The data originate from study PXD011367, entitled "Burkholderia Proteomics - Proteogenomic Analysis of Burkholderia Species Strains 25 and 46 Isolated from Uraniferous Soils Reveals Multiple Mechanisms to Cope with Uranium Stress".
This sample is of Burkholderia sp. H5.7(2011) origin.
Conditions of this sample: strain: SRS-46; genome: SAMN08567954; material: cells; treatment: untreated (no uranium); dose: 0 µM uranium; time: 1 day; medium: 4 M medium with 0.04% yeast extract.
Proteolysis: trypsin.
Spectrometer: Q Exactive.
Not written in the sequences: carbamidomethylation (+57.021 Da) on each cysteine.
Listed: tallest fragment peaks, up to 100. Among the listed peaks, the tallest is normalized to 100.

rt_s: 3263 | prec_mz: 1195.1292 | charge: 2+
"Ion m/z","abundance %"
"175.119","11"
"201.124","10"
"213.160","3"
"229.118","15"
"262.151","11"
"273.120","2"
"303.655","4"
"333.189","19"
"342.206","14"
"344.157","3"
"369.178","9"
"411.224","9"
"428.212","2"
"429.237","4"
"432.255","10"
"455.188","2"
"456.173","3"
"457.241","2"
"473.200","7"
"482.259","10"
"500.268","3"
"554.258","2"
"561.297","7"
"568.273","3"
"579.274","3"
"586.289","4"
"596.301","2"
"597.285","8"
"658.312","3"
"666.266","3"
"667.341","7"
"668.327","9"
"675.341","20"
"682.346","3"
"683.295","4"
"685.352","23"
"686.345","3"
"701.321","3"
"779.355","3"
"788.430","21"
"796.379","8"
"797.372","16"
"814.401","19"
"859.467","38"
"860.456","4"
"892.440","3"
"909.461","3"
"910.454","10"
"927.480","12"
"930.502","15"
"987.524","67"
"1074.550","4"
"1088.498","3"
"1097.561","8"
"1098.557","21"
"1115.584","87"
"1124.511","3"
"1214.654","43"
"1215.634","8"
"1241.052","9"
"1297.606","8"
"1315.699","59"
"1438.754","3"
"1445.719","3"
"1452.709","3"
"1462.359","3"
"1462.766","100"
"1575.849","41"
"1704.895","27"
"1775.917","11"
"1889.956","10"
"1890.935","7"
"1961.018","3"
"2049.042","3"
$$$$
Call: DLLSANAEIFTVQGAALNEVASR
Match probability: 0.99
PTMs: none
Theoretical neutral mass: 2388.2285 Da
Mass error: +6.4 ppm
Matched intensity: 87%
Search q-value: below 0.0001
Measured neutral mass: 2388.244 Da
Annotated peaks: y1 175.12 | a2 201.12 | b2 229.12 | y2 262.15 | SAN internal 273.12 | y3 333.19 | b3 342.21 | SANA internal 344.16 | b4-18 411.22 | NAEI internal 428.21 | b4 429.24 | y4 432.26 | b5-18 482.26 | b5 500.27 | y5 561.30 | b6-18 596.30 | b6-17 597.29 | y6-17 658.31 | b7-18 667.34 | b7-17 668.33 | y6 675.34 | b7 685.35 | y7 788.43 | b8-18 796.38 | b8-17 797.37 | b8 814.40 | y8 859.47 | b9-18 909.46 | b9-17 910.45 | b9 927.48 | y9 930.50 | y10 987.52 | b10 1074.55 | y11-18 1097.56 | y11-17 1098.56 | y11 1115.58 | y12 1214.65 | y13 1315.70 | y14 1462.77 | y15 1575.85 | y16 1704.90 | y17 1775.92 | y18 1889.96 | y19 1961.02